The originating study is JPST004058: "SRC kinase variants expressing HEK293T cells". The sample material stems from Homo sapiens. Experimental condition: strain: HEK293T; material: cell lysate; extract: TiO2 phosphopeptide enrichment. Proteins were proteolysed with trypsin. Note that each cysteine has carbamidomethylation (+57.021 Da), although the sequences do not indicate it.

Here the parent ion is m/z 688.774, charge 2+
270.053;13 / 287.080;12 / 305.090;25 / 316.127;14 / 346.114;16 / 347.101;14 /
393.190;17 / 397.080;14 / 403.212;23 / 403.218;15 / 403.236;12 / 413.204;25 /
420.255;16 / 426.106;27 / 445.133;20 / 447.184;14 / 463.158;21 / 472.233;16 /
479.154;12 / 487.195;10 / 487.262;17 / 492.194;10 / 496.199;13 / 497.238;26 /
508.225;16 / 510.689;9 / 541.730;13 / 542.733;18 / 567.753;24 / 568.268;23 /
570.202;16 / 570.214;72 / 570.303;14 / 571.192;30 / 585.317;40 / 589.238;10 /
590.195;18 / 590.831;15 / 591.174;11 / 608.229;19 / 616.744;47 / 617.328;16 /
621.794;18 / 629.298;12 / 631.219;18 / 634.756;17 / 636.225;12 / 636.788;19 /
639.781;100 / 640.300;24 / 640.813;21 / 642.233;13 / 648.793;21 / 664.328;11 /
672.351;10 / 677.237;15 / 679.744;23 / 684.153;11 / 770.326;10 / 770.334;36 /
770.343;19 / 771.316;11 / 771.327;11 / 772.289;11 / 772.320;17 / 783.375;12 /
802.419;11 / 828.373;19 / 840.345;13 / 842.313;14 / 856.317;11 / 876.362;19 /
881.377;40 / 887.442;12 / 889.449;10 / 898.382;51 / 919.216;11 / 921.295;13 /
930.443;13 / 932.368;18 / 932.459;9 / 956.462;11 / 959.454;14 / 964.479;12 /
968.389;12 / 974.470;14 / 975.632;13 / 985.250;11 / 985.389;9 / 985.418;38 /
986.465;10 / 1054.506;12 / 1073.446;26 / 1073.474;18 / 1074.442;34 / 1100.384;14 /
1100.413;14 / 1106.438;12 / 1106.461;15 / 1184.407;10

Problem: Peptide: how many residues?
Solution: Residues: 12.

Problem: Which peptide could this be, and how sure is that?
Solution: SGCSSQSIS[+79.9663]PMR (99%)

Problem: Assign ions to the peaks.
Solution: parent-H3PO4^2 (639.781); y(4) (570.214); y(7) (898.382); y(10)^2 (616.744); y(5)-H3PO4 (585.317); y(8) (985.418); b(3) (305.090); y(10)-H3PO4^2 (567.753); y(3) (403.212); internal-CSSQ (463.158); y(10)-NH3^2 (608.229); b(9)-H3PO4 (876.362); b(6)-NH3 (590.195); y(4)-H3PO4 (472.233); y(9)-H3PO4 (974.470); y(8)-NH3 (968.389); b(3)-H2O (287.080); b(5) (479.154); y(8)-H3PO4 (887.442); b(11)-H2O (1184.407); y(6)-H3PO4 (672.351); y(6) (770.326)

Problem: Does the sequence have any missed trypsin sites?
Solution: No.

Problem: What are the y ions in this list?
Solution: y3, y4, y6, y7, y8 and y10.

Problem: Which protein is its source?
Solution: Growth factor receptor-bound protein 14 (GRB14, Q14449), residues 358 to 369.

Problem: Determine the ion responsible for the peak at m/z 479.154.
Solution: m/z 479.154 represents b(5), namely the first 5 residues (SGCSS), charge 1+.